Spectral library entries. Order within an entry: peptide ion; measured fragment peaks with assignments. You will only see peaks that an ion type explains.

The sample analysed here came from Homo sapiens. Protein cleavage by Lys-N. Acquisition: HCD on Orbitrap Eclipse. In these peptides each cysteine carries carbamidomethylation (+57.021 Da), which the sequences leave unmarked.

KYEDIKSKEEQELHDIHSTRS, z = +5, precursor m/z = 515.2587
129.113 19 imm. R
136.076 55 imm. Y
251.148 17 internal LH
253.092 17 internal HD
294.148 69 y_5^2
341.683 21 y_6-H2O^2
350.689 74 y_6^2
363.195 21 y_3
408.139 20 internal YED
408.202 24 y_7^2
450.230 100 y_4
476.730 46 y_8^2
511.854 39 precursor-NH3^5
512.056 59 precursor-NH3^5 iso1
519.205 53 b_4-NH3
533.276 23 y_9^2
536.233 67 b_4
570.276 28 y_14^3
587.288 61 y_5
597.800 22 y_10^2
599.287 79 y_15^3
624.971 30 b_15^3
641.987 84 y_16^3
653.316 28 y_11-NH3^2
661.818 17 y_11^2
681.331 15 b_11-NH3^2
700.372 28 y_6
754.368 18 b_12^2
790.867 32 y_13^2
815.397 35 y_7
898.441 19 y_15^2
Probability correct: 99%

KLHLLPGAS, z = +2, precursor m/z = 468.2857
159.077 38 y_2-H2O
216.099 28 y_3-H2O
331.161 100 y_4
371.248 28 b_7-H2O^2
444.243 25 y_5
492.337 46 b_4
605.414 77 b_5
759.498 31 b_7
830.516 30 b_8
Probability correct: 99%